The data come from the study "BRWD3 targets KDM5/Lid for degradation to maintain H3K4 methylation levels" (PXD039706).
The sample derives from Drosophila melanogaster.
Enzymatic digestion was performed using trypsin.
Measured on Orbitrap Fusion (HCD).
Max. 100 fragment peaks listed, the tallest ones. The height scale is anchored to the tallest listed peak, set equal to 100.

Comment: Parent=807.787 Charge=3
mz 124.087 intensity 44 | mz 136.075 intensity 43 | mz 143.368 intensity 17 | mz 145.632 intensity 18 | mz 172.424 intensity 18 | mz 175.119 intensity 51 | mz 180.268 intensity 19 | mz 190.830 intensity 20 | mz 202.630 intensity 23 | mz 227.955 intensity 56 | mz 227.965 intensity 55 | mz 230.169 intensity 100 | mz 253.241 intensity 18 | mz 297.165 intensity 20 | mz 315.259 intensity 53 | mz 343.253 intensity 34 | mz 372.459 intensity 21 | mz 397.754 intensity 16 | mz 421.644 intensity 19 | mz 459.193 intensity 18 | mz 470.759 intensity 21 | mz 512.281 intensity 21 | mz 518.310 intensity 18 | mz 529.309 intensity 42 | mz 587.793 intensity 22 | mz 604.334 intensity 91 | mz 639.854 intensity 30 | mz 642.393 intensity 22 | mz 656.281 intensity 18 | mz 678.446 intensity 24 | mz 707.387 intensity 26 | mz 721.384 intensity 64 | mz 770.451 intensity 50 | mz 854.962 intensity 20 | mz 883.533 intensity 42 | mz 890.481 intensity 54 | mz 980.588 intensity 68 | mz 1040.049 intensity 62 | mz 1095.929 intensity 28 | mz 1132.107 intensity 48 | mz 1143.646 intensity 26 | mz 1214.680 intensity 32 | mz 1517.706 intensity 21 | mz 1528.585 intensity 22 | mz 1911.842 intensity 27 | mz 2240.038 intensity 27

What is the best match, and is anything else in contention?
(tmt)-IPVRPNEGDAYPLGALPVGTR (confident)

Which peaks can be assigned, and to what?
230.169	intact tag
604.334	b9++
980.588	y10
721.384	b11++
1040.049	y20++
890.481	b15++
315.259	a1
175.119	y1
770.451	y8
136.075	Imm-Y
529.309	y5
883.533	y9
343.253	b1
1214.680	y12
639.854	b10++
1143.646	y11
678.446	b4-NH3
642.393	y6
512.281	y5-NH3
854.962	b14++
518.310	b7++

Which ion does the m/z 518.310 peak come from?
m/z 518.310, ion b7++, the first 7 residues (IPVRPNE), charge 2+.